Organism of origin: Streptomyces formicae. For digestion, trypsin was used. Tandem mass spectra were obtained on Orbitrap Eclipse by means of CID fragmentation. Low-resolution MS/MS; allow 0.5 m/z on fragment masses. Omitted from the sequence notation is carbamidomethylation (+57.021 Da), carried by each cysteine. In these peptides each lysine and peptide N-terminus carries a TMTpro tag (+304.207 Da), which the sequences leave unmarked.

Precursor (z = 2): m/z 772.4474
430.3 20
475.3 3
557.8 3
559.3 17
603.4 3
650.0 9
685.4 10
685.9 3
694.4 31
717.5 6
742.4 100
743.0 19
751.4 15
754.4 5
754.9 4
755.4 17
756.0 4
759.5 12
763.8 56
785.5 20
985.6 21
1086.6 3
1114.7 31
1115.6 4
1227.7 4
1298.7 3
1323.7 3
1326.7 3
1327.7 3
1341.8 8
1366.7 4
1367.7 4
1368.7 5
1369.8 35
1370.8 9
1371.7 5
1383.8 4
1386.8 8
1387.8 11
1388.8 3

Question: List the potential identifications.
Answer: GLQRPEEIAAR
Posterior probability: 99%
Could also be: none found

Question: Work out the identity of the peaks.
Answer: {"y(4)": 430.3, "b(2)": 475.3, "b(7)++": 557.8, "y(5)": 559.3, "b(3)": 603.4, "b(9)++": 650.0, "b(10)++": 685.4, "b(4)-NH3": 742.4, "b(4)": 759.5, "precursor-H2O++": 763.8, "y(7)": 785.5, "b(6)": 985.6, "a(7)": 1086.6, "b(7)": 1114.7, "b(7) isotope": 1115.6, "b(8)": 1227.7, "b(9)": 1298.7, "a(10)": 1341.8, "b(10)": 1369.8, "b(10) isotope": 1370.8}

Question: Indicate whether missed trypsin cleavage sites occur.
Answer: Count: 0.

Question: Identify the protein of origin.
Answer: Small ribosomal subunit protein uS5 (rpsE, A0ABY3WLP6), residues 169 to 179.